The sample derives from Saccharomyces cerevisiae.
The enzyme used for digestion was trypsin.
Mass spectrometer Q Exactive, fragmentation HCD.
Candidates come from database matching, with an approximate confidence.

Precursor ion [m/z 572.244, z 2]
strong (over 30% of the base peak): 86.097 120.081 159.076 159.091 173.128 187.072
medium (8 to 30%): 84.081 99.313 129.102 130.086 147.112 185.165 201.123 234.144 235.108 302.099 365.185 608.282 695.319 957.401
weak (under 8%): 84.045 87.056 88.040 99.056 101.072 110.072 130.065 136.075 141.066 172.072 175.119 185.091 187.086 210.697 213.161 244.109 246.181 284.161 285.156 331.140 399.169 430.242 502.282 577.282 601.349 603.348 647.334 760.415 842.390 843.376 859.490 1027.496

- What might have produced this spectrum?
  DADFSGWMSK (0.99)

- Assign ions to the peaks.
  147.112: y1
234.144: y2
365.185: y3
608.282: y5
695.319: y6
842.390: y7
957.401: y8
187.072: b2
302.099: b3
129.102: y1-H2O
130.086: y1-NH3
88.040: a1
159.076: a2
235.108: internal FS
244.109: internal GW
331.140: internal SGW
84.081: imm K-NH3
120.081: imm F
159.091: imm W